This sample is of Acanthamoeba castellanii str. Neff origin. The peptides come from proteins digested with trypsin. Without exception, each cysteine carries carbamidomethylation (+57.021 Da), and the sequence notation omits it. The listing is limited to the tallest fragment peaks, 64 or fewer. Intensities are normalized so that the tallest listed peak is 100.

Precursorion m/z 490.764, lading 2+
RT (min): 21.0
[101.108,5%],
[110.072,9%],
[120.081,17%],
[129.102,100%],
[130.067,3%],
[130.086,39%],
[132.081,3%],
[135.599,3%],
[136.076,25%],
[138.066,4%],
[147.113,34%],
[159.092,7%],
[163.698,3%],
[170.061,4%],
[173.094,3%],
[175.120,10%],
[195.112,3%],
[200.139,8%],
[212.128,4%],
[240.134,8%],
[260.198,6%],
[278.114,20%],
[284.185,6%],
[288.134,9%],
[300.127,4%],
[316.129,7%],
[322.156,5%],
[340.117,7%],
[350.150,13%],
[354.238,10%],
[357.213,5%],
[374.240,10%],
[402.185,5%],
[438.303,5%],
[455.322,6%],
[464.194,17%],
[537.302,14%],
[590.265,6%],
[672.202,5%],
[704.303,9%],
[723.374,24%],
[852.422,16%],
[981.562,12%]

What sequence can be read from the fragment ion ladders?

The precursor ion (m/z 490.764, charge 2+) has a neutral mass of 979.513 Da.

We read the y series from the C-terminus, starting from water plus a proton (19.018):
y1 147.113: +128.095 = K
y2 260.198: +113.085 = L/I
y3 374.240: +114.042 = N
y4 537.302: +163.062 = Y
y5 723.374: +186.072 = W
y6 852.422: +129.048 = E
Last y ion to MH+: 128.10 = K

This spectrum was matched to KEWYNIK, which has a computed mass of 979.513 Da. The ladders do not distinguish L from I.

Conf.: confident, 99%
Marked peaks: y1-H2O 129.102, y1-NH3 130.086, y1 147.113, Imm-Y 136.076, y5 723.374, internal-YN 278.114, internal-WYN 464.194, y6 852.422, y4 537.302, internal-WY 350.150, y3 374.240, b5-NH3 704.303, internal-EW-CO 288.134, b2-H2O 240.134, Imm-W 159.092, internal-EW 316.129, b4-NH3 590.265, y2 260.198, y3-NH3 357.213, a1 101.108, internal-WY-CO 322.156